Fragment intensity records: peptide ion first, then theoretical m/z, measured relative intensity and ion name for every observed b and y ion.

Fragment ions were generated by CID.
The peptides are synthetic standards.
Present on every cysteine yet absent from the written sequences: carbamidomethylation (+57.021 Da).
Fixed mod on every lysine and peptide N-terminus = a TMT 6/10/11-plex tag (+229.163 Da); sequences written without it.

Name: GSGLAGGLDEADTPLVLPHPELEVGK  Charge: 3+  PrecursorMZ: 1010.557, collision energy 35
[1795.964,23.0] (b17)
[1682.880,12.0] (b16)
[1656.989,5.0] (y13)
[1583.811,5.0] (b15)
[1559.936,2.0] (y12)
[1446.852,4.0] (y11)
[1373.675,40.0] (b13)
[1372.239,2.0] (y25^2+)
[1347.783,21.0] (y10)
[1328.723,1.0] (y24^2+)
[1327.697,2.0] (b25^2+)
[1300.213,2.0] (y23^2+)
[1299.187,5.0] (b24^2+)
[1272.627,43.0] (b12)
[1249.652,9.0] (b23^2+)
[1243.671,5.0] (y22^2+)
[1234.699,100.0] (y9)
[1208.152,4.0] (y21^2+)
[1185.131,3.0] (b22^2+)
[1179.641,2.0] (y20^2+)
[1157.600,13.0] (b11)
[1151.131,2.0] (y19^2+)
[1137.646,9.0] (y8)
[1128.589,6.0] (b21^2+)
[1094.589,4.0] (y18^2+)
[1086.563,13.0] (b10)
[1037.075,11.0] (y17^2+)
[1000.588,50.0] (y7)
[972.554,6.0] (y16^2+)
[957.520,24.0] (b9)
[937.035,3.0] (y15^2+)
[903.535,6.0] (y6)
[879.522,43.0] (y14^2+)
[842.493,19.0] (b8)
[828.998,22.0] (y13^2+)
[780.472,2.0] (y12^2+)
[774.492,11.0] (y5)
[729.409,9.0] (b7)
[723.930,7.0] (y11^2+)
[674.395,9.0] (y10^2+)
[672.388,6.0] (b6)
[661.408,7.0] (y4)
[617.853,28.0] (y9^2+)
[615.366,16.0] (b5)
[569.327,8.0] (y8^2+)
[544.329,10.0] (b4)
[532.366,14.0] (y3)
[500.797,7.0] (y7^2+)
[433.297,10.0] (y2)
[431.245,4.0] (b3)
[376.276,4.0] (y1)
[374.224,1.0] (b2)

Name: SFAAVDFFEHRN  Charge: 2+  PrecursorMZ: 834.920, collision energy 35
[1380.679,5.0] (b10)
[1352.638,9.0] (y11)
[1243.620,51.0] (b9)
[1205.570,10.0] (y10)
[1134.533,14.0] (y9)
[1114.577,13.0] (b8)
[1063.496,12.0] (y8)
[967.509,13.0] (b7)
[964.427,17.0] (y7)
[849.400,88.0] (y6)
[820.440,100.0] (b6)
[768.893,72.0] (b11^2+)
[705.413,27.0] (b5)
[702.332,6.0] (y5)
[690.843,6.0] (b10^2+)
[676.823,8.0] (y11^2+)
[606.345,31.0] (b4)
[603.289,2.0] (y10^2+)
[555.263,5.0] (y4)
[535.308,21.0] (b3)
[464.271,13.0] (b2)
[426.221,29.0] (y3)
[317.202,7.0] (b1)
[289.162,4.0] (y2)

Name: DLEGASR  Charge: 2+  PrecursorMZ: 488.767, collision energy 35
[802.414,44.3] (b6)
[715.382,68.2] (b5)
[644.345,43.2] (b4)
[632.336,69.3] (y6)
[587.324,100.0] (b3)
[519.252,11.4] (y5)
[458.281,28.4] (b2)
[390.210,90.9] (y4)
[345.197,52.3] (b1)
[333.188,2.3] (y3)
[316.672,3.4] (y6^2+)
[262.151,3.4] (y2)
[175.119,20.5] (y1)

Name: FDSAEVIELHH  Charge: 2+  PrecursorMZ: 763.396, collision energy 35
[1370.715,21.9] (b10)
[1233.656,100.0] (b9)
[1149.553,4.9] (y10)
[1120.572,90.2] (b8)
[1034.526,21.9] (y9)
[991.530,43.9] (b7)
[947.495,2.4] (y8)
[878.446,90.2] (b6)
[779.377,53.7] (b5)
[747.415,14.6] (y6)
[650.335,17.1] (b4)
[648.346,21.9] (y5)
[579.298,7.3] (b3)
[535.262,14.6] (y4)
[517.767,7.3] (y9^2+)
[492.266,61.0] (b2)
[474.251,2.4] (y8^2+)
[406.220,24.4] (y3)
[377.239,7.3] (b1)
[293.136,14.6] (y2)

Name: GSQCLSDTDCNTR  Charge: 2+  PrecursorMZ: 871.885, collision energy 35
[1568.652,1.0] (b12)
[1467.604,4.0] (b11)
[1369.547,2.0] (y11)
[1353.561,4.0] (b10)
[1241.489,7.0] (y10)
[1193.531,88.0] (b9)
[1081.458,5.0] (y9)
[1078.504,8.0] (b8)
[977.456,100.0] (b7)
[968.374,19.0] (y8)
[881.342,11.0] (y7)
[862.429,29.0] (b6)
[775.397,47.0] (b5)
[766.315,92.0] (y6)
[685.277,3.0] (y11^2+)
[665.267,3.0] (y5)
[662.313,21.0] (b4)
[550.240,96.0] (y4)
[502.282,13.0] (b3)
[390.210,1.0] (y3)
[383.661,1.0] (y6^2+)
[374.224,7.0] (b2)
[287.192,5.0] (b1)

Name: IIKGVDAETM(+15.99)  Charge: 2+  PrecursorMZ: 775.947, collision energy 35
[1385.840,1.0] (b9)
[1284.793,4.0] (b8)
[1208.639,5.0] (y9)
[1155.750,3.0] (b7)
[1095.555,3.0] (y8)
[1084.713,6.0] (b6)
[969.686,4.0] (b5)
[870.618,1.0] (b4)
[813.596,5.0] (b3)
[738.297,2.0] (y7)
[693.424,32.0] (b9^2+)
[642.900,43.0] (b8^2+)
[578.379,9.0] (b7^2+)
[542.860,100.0] (b6^2+)
[485.347,5.0] (b5^2+)
[467.181,1.0] (y4)
[456.338,3.0] (b2)
[343.254,5.0] (b1)
[267.101,2.0] (y2)

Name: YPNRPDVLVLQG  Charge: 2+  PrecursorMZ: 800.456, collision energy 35
[1396.815,12.0] (b10)
[1283.731,17.0] (b9)
[1207.679,38.0] (y11)
[1184.662,8.0] (b8)
[1071.578,5.0] (b7)
[972.510,14.0] (b6)
[840.483,1.0] (y8)
[762.940,100.0] (b11^2+)
[760.430,6.0] (b4)
[743.430,4.0] (y7)
[698.911,69.0] (b10^2+)
[642.369,45.0] (b9^2+)
[628.403,30.0] (y6)
[604.329,2.0] (b3)
[592.835,30.0] (b8^2+)
[536.293,12.0] (b7^2+)
[486.759,46.0] (b6^2+)
[393.234,18.0] (b1)
[317.182,3.0] (y3)